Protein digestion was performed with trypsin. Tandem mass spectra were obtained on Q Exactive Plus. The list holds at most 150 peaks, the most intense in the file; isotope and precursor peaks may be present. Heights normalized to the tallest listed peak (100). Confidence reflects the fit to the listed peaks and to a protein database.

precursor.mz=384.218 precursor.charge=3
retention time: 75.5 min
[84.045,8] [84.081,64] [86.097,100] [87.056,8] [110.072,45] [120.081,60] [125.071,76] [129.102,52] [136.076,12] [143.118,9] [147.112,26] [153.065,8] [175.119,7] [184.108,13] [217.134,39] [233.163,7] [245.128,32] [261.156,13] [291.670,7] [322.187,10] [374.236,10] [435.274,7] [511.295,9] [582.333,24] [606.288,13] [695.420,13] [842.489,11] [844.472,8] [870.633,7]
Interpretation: NPPFLAHLNK (99%)
Elemental formula: C54H83N15O13; Backbone bonds with an ion: 7 of 9; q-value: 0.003; Protein's organism: Plasmodium berghei; Observed mass: 1149.632 Da; Order not shown by the fragments: N1-P3
Labelled peaks: 147.112 is y1+ +K; 261.156 is y2+ +N; 374.236 is y3+ +L; 511.295 is y4+ +H; 582.333 is y5+ +A; 291.670 is y5++; 695.420 is y6+ +L; 842.489 is y7+ +F; 129.102 is y1-H2O+; 87.056 is a1+; 184.108 is a2+; 217.134 is int(PF-CO); 245.128 is int(PF); 322.187 is int(LAH); 84.081 is immonium K-NH3; 86.097 is immonium L/I; 110.072 is immonium H; 120.081 is immonium F